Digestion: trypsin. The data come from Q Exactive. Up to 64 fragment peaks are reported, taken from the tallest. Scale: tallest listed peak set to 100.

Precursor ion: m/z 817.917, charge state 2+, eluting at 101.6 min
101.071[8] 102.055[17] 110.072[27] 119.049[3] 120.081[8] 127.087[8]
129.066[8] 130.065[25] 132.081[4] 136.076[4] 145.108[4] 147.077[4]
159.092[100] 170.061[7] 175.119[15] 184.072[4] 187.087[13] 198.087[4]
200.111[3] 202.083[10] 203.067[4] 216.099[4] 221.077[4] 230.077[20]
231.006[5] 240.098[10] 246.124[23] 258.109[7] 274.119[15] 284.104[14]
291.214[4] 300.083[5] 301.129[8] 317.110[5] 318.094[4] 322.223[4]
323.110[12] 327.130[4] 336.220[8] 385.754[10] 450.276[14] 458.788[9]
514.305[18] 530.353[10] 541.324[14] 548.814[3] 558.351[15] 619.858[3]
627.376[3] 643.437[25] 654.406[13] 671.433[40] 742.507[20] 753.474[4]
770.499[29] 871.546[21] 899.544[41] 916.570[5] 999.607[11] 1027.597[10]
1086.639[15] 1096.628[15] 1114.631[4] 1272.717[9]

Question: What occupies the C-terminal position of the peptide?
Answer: S (serine).

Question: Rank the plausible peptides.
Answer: [iTRAQ4plex]-RVSAIVEQSWNDS (99%)

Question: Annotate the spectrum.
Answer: W immonium (159.092); b7 (899.544); b5 (671.433); b6 (770.499); a5 (643.437); int. SW-28 (246.124); a7 (871.546); int. ND (230.077); a6 (742.507); b8(2+) (514.305); E immonium (102.055); b4 (558.351); int. SW (274.119); b9-18 (1096.628); a9 (1086.639); b4-17 (541.324); b7(2+) (450.276); b5-17 (654.406); a8 (999.607); int. EQ-18 (240.098); b8 (1027.597); int. ND-28 (202.083); a4 (530.353); b6(2+) (385.754); Q immonium (101.071); int. WN (301.129); int. EQ (258.109); y3-18 (317.110); y2-18 (203.067); cleaved tag (145.108); y3-17 (318.094); b6-17 (753.474); int. QS-18 (198.087); b9 (1114.631); int. QS (216.099); y2 (221.077); b9-18(2+) (548.814)

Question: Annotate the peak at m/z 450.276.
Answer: m/z 450.276 corresponds to b7(2+), i.e. the first 7 residues (RVSAIVE), charge 2+.

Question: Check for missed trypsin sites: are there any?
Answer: Number missed: 1, directly after R1.

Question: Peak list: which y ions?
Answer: y2.